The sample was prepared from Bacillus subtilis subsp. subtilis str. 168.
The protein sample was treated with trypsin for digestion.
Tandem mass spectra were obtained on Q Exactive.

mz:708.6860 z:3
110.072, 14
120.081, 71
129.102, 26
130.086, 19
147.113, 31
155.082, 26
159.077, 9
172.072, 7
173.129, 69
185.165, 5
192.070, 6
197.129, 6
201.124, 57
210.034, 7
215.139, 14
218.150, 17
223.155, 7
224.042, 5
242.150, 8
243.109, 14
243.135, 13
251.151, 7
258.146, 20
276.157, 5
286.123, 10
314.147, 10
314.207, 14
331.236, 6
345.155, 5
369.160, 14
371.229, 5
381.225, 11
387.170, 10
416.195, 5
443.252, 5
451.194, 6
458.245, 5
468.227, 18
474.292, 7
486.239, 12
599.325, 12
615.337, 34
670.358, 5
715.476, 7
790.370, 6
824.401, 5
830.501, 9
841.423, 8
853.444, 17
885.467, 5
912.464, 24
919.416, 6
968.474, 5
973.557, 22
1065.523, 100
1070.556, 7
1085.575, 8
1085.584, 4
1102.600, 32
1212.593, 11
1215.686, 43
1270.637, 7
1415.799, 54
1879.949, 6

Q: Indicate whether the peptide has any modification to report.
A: None to report.

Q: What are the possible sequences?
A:
- PGMTVIAGNAFPDTHPEIEK (confidence 99%)

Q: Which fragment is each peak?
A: 1065.52 y9+, 120.08 immonium F, 173.13 internal TV-CO, 201.12 internal TV, 615.34 y5+, 147.11 y1+, 155.08 b2+, 129.10 y1-H2O+, 912.46 b10+, 258.15 y2-H2O+, 130.09 y1-NH3+, 468.23 b5-H2O+, 853.44 y7+, 215.14 internal EI-CO, 314.21 internal TVI, 243.11 internal AGN, 110.07 immonium H, 369.16 b4-H2O+, 243.14 internal EI, 599.33 b6+, 486.24 b5+, 1212.59 y10+, 387.17 b4+, 314.15 internal AGNA, 286.12 b3+, 841.42 b9+, 242.15 internal IAG, 172.07 internal GN, 451.19 internal PDTH, 824.40 b9-NH3+, 371.23 y3-H2O+, 968.47 y8+, 458.25 a5+, 670.36 b7+, 276.16 y2+

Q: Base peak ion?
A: The peak at m/z 1065.523 belongs to y9+, i.e. the last 9 residues (PDTHPEIEK), charge 1+.

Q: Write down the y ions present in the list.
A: y1, y2, y5, y7, y8, y9 and y10.